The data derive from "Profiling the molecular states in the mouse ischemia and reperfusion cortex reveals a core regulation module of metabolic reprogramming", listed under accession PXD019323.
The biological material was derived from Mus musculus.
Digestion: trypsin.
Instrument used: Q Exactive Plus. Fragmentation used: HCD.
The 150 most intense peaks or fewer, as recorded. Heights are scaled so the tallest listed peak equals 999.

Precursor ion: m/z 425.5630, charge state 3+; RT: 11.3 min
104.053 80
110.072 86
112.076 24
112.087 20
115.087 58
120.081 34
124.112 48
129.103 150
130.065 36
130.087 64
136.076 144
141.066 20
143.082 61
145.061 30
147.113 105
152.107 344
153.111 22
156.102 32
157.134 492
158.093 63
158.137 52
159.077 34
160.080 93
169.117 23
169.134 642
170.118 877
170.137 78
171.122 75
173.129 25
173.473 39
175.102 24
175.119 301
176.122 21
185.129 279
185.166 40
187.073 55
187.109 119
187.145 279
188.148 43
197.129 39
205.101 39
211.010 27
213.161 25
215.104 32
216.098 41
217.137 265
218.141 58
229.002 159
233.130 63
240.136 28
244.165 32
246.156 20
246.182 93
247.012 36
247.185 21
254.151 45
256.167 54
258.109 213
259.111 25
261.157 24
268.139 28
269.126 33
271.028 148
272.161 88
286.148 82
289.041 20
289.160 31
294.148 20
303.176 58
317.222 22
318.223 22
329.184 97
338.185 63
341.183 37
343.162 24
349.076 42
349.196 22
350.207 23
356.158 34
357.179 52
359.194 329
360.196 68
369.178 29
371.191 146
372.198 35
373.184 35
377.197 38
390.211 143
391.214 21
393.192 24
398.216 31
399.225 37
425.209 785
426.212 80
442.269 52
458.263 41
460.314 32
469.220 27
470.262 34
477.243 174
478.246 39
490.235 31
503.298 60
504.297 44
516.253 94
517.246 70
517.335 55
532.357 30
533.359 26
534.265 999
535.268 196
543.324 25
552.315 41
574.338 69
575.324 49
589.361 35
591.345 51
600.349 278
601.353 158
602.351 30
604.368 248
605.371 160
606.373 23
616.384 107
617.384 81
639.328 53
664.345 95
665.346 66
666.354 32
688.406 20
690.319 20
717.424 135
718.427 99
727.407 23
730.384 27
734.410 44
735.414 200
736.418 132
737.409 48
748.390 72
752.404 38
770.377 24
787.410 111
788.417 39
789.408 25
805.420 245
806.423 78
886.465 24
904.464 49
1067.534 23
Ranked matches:
1) LAADVGK(hib)GSSQR: probable, 90%
Modified residues: hydroxyisobutyrylation on K7
Calculated mass: 1273.6626 Da
Precursor error: +3.6 ppm
Bond coverage: 10 of 11
Measured neutral mass: 1273.667 Da
Residues the ladder does not order: L1-A2
Peak assignments: 175.12 [y1]; 303.18 [y2]; 390.21 [y3]; 477.24 [y4]; 534.27 [y5]; 748.39 [y6]; 805.42 [y7]; 185.13 [b2]; 256.17 [b3]; 371.19 [b4]; 470.26 [b5]; 158.09 [y1-NH3]; 286.15 [y2-NH3]; 372.20 [y3-H2O]; 373.18 [y3-NH3]; 516.25 [y5-H2O]; 730.38 [y6-H2O]; 787.41 [y7-H2O]; 157.13 [a2]; 442.27 [a5]; 258.11 [int(AAD)]; 329.18 [int(GK(hib)G)]; 341.18 [int(K(hib)GS-H2O)]; 343.16 [int(ADVG)]; 357.18 [int(AADV)]; 359.19 [int(K(hib)GS)]; 112.09 [imm R-NH3]; 158.14 [a2 iso1]; 176.12 [y1 iso1]; 259.11 [int(AAD) iso1]; 360.20 [int(K(hib)GS) iso1]; 391.21 [y3 iso1]; 478.25 [y4 iso1]; 535.27 [y5 iso1]; 788.42 [y7-H2O iso1]; 806.42 [y7 iso1]